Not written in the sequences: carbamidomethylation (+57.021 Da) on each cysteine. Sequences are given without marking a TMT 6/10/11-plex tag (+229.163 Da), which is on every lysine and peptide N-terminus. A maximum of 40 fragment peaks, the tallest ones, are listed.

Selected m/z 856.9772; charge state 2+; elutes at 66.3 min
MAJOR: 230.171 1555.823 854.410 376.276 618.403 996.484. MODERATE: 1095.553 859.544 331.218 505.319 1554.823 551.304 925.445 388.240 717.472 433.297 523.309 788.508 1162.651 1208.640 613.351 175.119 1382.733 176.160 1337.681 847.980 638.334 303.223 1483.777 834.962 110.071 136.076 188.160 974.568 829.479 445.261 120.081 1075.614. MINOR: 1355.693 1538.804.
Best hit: TGYSTDAAVLEK (99%)
Molecular formula: C70[13C]8H127N15[15N]2O25 | Monoisotopic mass: 1711.9398 Da | Intensity explained: 73% | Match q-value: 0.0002 | Precursor neutral mass: 1711.940 Da
Interpreted peaks:
mz,ion
376.276,y1
505.319,y2
618.403,y3
717.472,y4
788.508,y5
859.544,y6
974.568,y7
1075.614,y8
1162.651,y9
1382.733,y11
331.218,b1
388.240,b2
551.304,b3
638.334,b4
854.410,b6
925.445,b7
996.484,b8
1095.553,b9
1208.640,b10
1337.681,b11
303.223,a1
523.309,a3
847.980,parent-H2O^2+
136.076,immonium Y
230.171,whole tag

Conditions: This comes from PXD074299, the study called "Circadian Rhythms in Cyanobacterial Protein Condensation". The sample was sourced from Synechococcus elongatus PCC 7942 = FACHB-805. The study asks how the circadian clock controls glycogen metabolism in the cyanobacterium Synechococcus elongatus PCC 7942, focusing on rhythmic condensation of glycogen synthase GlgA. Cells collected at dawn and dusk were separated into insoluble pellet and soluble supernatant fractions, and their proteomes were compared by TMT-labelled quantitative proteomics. Sample conditions: strain: PCC 7942; time: dawn; extract: soluble supernatant fraction. Protein digestion was performed with trypsin. Run on Orbitrap Fusion Lumos, fragmented with HCD.